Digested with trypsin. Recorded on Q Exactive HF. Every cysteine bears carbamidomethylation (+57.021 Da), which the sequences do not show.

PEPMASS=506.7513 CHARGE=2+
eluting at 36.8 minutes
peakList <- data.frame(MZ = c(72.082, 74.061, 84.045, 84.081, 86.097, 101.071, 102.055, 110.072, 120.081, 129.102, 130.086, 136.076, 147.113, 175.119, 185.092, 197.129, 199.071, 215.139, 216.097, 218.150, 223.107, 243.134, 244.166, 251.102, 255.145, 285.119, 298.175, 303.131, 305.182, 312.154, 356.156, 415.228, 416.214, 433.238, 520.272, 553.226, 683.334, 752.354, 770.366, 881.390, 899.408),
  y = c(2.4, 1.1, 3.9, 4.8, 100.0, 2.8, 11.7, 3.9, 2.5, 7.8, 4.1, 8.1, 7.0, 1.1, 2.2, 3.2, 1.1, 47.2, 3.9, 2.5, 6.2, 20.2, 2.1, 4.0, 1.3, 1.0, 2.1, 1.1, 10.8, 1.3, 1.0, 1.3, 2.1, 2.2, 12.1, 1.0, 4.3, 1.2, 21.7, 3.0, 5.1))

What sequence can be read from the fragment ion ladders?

The precursor m/z of 506.7513 at charge 2+ translates to a neutral mass of 1011.488 Da.

The y series is read from the C-terminus and starts from water plus a proton (19.018):
y1 147.113: +128.095 = K
y2 218.150: +71.037 = A
y3 305.182: +87.032 = S
y4 433.238: +128.056 = Q
y5 520.272: +87.034 = S
y6 683.334: +163.062 = Y
y7 770.366: +87.032 = S
y8 899.408: +129.042 = E
Difference between MH+ and the last y ion: 113.09 = L/I

The peptide assignment is LESYSQSAK, for which the calculated mass is 1011.487 Da. The steps do not tell L from I, so the letters chosen there are not shown by the ladders.

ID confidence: 99%
Fragment matches:
| m/z | ion |
|---|---|
| 84.045 | imm E-18 |
| 84.081 | imm K-17 |
| 86.097 | imm L/I |
| 101.071 | imm Q |
| 102.055 | imm E |
| 129.102 | y1-18 |
| 130.086 | y1-17 |
| 136.076 | imm Y |
| 147.113 | y1 |
| 215.139 | a2 |
| 216.097 | int SQ |
| 218.150 | y2 |
| 223.107 | int SY-28 |
| 243.134 | b2 |
| 251.102 | int SY |
| 285.119 | int SQS-18 |
| 303.131 | int SQS |
| 305.182 | y3 |
| 312.154 | b3-18 |
| 415.228 | y4-18 |
| 416.214 | y4-17 |
| 433.238 | y4 |
| 520.272 | y5 |
| 683.334 | y6 |
| 752.354 | y7-18 |
| 770.366 | y7 |
| 881.390 | y8-18 |
| 899.408 | y8 |